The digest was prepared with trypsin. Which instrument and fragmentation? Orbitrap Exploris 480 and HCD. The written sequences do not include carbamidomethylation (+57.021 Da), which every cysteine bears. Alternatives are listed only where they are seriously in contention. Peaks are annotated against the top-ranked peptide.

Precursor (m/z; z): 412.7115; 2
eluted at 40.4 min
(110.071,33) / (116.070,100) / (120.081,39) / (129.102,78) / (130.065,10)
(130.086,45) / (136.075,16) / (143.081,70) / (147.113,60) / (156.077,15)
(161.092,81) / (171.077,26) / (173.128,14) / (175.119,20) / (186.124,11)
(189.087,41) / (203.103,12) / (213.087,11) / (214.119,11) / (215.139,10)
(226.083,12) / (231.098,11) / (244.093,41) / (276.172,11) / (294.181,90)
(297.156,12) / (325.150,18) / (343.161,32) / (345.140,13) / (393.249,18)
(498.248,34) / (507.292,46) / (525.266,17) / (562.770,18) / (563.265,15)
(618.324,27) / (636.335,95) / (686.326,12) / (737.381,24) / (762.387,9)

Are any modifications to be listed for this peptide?
Nope.

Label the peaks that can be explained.
636.335: y5
294.181: y2
161.092: a2
129.102: y1-H2O
147.113: y1
507.292: y4
130.086: y1-NH3
189.087: b2
244.093: internal-EN
120.081: imm F
343.161: internal-ENV
618.324: y5-H2O
171.077: b2-H2O
737.381: y6
325.150: internal-ENV-H2O
393.249: y3
345.140: internal-TEN
226.083: internal-EN-H2O
203.103: internal-TE-CO
213.087: internal-TE-H2O
231.098: internal-TE
276.172: y2-H2O
214.119: internal-NV
186.124: internal-NV-CO

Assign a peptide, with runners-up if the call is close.
STENVFK
Confidence: very high, 99%

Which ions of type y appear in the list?
y1, y2, y3, y4, y5 and y6.

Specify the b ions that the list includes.
b2.

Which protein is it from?
UbiD family decarboxylase (GQ588_10250, A0A857DJ56), residues 271 to 277.

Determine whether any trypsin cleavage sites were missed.
The peptide contains none.